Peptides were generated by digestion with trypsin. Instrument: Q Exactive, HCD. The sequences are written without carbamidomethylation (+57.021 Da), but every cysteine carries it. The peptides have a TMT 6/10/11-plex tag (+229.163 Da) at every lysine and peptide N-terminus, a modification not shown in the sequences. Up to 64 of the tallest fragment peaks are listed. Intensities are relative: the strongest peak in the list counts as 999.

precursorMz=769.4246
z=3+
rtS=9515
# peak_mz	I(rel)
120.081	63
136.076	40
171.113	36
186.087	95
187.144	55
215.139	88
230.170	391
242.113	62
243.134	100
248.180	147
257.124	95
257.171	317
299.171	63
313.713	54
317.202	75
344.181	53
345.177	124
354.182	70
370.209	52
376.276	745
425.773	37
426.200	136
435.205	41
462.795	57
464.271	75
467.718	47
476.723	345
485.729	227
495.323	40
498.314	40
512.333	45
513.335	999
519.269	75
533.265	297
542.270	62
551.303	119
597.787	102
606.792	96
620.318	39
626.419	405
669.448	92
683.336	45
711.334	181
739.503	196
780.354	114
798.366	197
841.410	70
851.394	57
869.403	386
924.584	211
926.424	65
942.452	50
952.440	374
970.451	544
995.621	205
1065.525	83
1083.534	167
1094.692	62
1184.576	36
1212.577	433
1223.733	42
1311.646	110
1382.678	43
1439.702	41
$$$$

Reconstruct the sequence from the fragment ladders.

Neutral precursor mass: 2305.252 Da, from m/z 769.4246 at charge 3+.

Stepping through the y ions from the C-terminus, beginning from water plus a proton (19.018):
y1 376.276: +357.258 = K(+229.16)
y2 513.335: +137.059 = H
y3 626.419: +113.084 = L/I
y4 739.503: +113.084 = L/I
y6 924.584: +185.081 = a gap that fits A + N, or G + Q (order open)
y7 995.621: +71.037 = A
y8 1094.692: +99.071 = V
y9 1223.733: +129.041 = E
Remaining mass between the last y ion and MH+: 1082.53 = unidentified residues

b series read N-terminus first; origin at a proton (1.007):
b1 317.202: +316.195 = S with the terminal +229.16
b2 464.271: +147.069 = F
b3 551.303: +87.032 = S
b4 711.334: +160.031 = C(+57.02)
b5 798.366: +87.032 = S
b6 869.403: +71.037 = A
b7 970.451: +101.048 = T
b8 1083.534: +113.083 = L/I
b9 1212.577: +129.043 = E
b10 1311.646: +99.069 = V
b11 1382.678: +71.032 = A
b12 1439.702: +57.024 = G

Given the precursor mass, the b ion at 1439.702 and the y ion at 739.503 break bonds that are 128.06 apart: Q

The match is SFSCSATLEVAGQLIHK (calculated mass 2305.251 Da). The mass differences alone cannot distinguish L from I.

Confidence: 0.99
Labelled peaks: 513.335 (y2+), 376.276 (y1+), 970.451 (b7+), 1212.577 (b9+), 626.419 (y3+), 230.170 (intact tag), 869.403 (b6+), 952.440 (b7-H2O+), 257.171 (y2++), 924.584 (y6+), 995.621 (y7+), 798.366 (b5+), 739.503 (y4+), 711.334 (b4+), 1083.534 (b8+), 551.303 (b3+), 780.354 (b5-H2O+), 1311.646 (b10+), 243.134 (int LE), 257.124 (int AGQ), 186.087 (int GQ), 215.139 (int TL), 1065.525 (b8-H2O+), 317.202 (b1+), 464.271 (b2+), 841.410 (a6+), 299.171 (int GQL), 120.081 (immonium F), 1094.692 (y8+), 851.394 (b6-H2O+), 462.795 (y6++), 187.144 (int TL-CO), 313.713 (y3++), 344.181 (int TLE), 370.209 (int AGQL), 942.452 (a7+), 683.336 (a4+), 1382.678 (b11+), 1223.733 (y9+), 1439.702 (b12+), 495.323 (y2-H2O+), 498.314 (y7++), 425.773 (y5-NH3++), 171.113 (int VA), 1184.576 (a9+)